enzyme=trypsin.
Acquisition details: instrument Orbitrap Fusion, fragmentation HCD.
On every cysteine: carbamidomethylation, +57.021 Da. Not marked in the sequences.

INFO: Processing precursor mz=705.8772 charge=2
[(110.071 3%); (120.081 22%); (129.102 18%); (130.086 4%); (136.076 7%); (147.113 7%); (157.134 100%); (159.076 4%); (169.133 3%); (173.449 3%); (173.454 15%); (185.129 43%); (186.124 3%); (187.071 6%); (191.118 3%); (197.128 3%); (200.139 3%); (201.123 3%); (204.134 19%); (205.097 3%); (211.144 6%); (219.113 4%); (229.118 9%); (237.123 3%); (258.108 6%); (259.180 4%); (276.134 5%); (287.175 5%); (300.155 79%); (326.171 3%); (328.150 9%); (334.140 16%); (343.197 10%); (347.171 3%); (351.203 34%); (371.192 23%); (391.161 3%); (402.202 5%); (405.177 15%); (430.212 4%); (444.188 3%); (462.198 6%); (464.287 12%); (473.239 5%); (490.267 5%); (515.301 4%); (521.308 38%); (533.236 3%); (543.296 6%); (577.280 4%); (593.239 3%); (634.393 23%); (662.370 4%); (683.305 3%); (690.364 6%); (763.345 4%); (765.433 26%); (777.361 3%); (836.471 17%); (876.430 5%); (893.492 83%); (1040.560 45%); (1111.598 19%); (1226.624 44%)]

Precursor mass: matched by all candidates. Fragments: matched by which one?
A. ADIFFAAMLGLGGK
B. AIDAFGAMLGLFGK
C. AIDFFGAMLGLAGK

B, namely AIDAFGAMLGLFGK. b and y ions that find a matching peak: 5 for A, 16 for B and 6 for C.

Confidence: 0.99
Peak identities: imm(F) (120.081); y_1-18 (129.102); y_1-17 (130.086); y_1 (147.113); a_2 (157.134); internal DA-28 (159.076); b_2 (185.129); y_2-18 (186.124); internal DA (187.071); internal AF-28 (191.118); internal ID-28 (201.123); y_2 (204.134); internal FG (205.097); internal AF (219.113); internal ID (229.118); internal AFG (276.134); b_3 (300.155); internal DAF (334.140); a_4 (343.197); internal AFGA (347.171); y_3 (351.203); b_4 (371.192); internal DAFG (391.161); y_4 (464.287); y_5 (521.308); y_6 (634.393); y_7 (765.433); b_8 (777.361); y_8 (836.471); y_9 (893.492); y_10 (1040.560); y_11 (1111.598); y_12 (1226.624)